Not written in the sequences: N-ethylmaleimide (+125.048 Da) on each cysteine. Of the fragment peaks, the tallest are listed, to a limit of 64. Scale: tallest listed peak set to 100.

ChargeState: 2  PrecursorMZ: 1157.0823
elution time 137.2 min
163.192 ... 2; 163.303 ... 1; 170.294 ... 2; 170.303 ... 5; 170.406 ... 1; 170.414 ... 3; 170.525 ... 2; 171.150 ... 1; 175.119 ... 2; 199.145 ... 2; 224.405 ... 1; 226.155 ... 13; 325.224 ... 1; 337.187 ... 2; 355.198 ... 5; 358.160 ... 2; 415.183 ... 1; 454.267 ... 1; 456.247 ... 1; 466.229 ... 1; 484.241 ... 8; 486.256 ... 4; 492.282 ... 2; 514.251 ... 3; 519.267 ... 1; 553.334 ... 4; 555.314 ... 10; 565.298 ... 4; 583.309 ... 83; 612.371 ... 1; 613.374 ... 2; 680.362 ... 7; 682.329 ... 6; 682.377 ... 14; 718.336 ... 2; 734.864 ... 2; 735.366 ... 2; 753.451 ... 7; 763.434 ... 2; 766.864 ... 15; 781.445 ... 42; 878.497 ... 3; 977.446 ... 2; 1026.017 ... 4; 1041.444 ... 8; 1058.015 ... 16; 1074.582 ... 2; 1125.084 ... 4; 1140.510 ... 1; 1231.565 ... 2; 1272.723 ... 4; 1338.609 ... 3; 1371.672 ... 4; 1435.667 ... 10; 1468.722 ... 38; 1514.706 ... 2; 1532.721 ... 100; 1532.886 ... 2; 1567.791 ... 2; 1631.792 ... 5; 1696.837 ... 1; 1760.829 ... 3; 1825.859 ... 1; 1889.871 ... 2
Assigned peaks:
- a2, 171.150
- y1, 175.119
- b2, 199.145
- PK internal, 226.155
- VPK internal, 325.224
- PKE-H2O internal, 337.187
- PKE internal, 355.198
- EEV internal, 358.160
- VPKE internal, 454.267
- PKEE internal, 484.241
- KEEV internal, 486.256
- PPPTV internal, 492.282
- y4, 519.267
- b5, 553.334
- PKEEV internal, 583.309
- PKEEVP internal, 680.362
- y5, 682.329
- b6, 682.377
- y12^2, 718.336
- y13-CH4SO^2, 734.864
- y13-CH4SO^2 13C, 735.366
- a7, 753.451
- b7-H2O, 763.434
- y13^2, 766.864
- b7, 781.445
- b8, 878.497
- y8-CH4SO, 977.446
- y18-CH4SO^2, 1026.017
- y8, 1041.444
- y18^2, 1058.015
- precursor-CH4SO^2, 1125.084
- y9, 1140.510
- b12, 1272.723
- y11, 1338.609
- y12-CH4SO, 1371.672
- y12, 1435.667
- y13-CH4SO, 1468.722
- y13-H2O, 1514.706
- y13, 1532.721
- y14-CH4SO, 1567.791
- y14, 1631.792
- y15-CH4SO, 1696.837
- y15, 1760.829
- y16, 1889.871
Best match: VVPKEEVPPPTVPM[+15.9949]DYSWAR
Estimated probability: 0.99
Alternative assignments: none close
Modifications: oxidation on M14 | Precursor mass error: -0.5 ppm | Share of listed intensity explained: 90% | Bonds covered: 12 of 19 | Observed mass: 2312.150 Da | Order taken from the database: P3-K4, P10-T11, P13-D15, S17-A19

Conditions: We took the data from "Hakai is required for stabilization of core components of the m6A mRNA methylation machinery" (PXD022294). Sample source (organism): Drosophila melanogaster. Sample details: strain: S2R+; material: cells; genotype: control knockdown (lacZ dsRNA). The proteins underwent trypsin digestion. For these measurements the instrument was Q Exactive Plus and fragmentation was done by HCD.